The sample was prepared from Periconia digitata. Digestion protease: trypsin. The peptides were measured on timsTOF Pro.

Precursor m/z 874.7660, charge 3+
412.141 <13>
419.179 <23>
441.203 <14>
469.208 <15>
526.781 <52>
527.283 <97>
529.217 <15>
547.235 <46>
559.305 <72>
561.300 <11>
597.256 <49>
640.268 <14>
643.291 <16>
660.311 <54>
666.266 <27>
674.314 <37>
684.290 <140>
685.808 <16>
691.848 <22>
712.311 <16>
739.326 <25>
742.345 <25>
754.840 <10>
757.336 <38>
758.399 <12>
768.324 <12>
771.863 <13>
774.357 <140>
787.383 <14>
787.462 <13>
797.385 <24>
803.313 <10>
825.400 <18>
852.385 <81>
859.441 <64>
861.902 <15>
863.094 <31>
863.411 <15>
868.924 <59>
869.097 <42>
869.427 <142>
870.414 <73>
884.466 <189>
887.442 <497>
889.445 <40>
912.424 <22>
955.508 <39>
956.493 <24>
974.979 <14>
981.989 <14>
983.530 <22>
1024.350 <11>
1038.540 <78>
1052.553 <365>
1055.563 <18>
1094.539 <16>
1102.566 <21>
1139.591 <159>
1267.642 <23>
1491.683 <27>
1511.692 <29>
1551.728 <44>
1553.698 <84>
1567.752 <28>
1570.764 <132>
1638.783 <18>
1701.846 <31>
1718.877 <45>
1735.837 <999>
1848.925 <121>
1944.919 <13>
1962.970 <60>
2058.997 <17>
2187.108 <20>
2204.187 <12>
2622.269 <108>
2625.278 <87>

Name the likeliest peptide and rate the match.
* TDTTQLNIPAGENQSPAPIDPSIDK (secure)

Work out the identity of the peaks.
b4 419.179
y10²⁺ 526.781
b5-H2O 529.217
b5 547.235
y5 559.305
y11-H2O²⁺ 561.300
int. PAGENQ 597.256
b6-NH3 643.291
b6 660.311
b7-NH3 757.336
b7 774.357
prec-NH3³⁺ 869.097
b8-H2O 869.427
b8-NH3 870.414
y8 884.466
b8 887.442
y9 955.508
y19²⁺ 981.989
y20²⁺ 1038.540
y10 1052.553
b11-H2O 1094.539
y21²⁺ 1102.566
y11 1139.591
y12 1267.642
b15-NH3 1553.698
y15 1567.752
y16 1638.783
y17 1735.837
y18 1848.925
y19 1962.970
y20-NH3 2058.997
y21-NH3 2187.108
prec 2622.269

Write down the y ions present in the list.
y5, y8, y9, y10, y11, y12, y15, y16, y17, y18, y19, y20 and y21.

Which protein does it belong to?
Inorganic pyrophosphatase (PDIGIT_LOCUS2079, A0A9W4U635), residues 344 to 368.

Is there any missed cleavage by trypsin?
It has none.

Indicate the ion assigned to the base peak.
The ion at m/z 1735.837 is y17, corresponding to the last 17 residues (PAGENQSPAPIDPSIDK), charge 1+.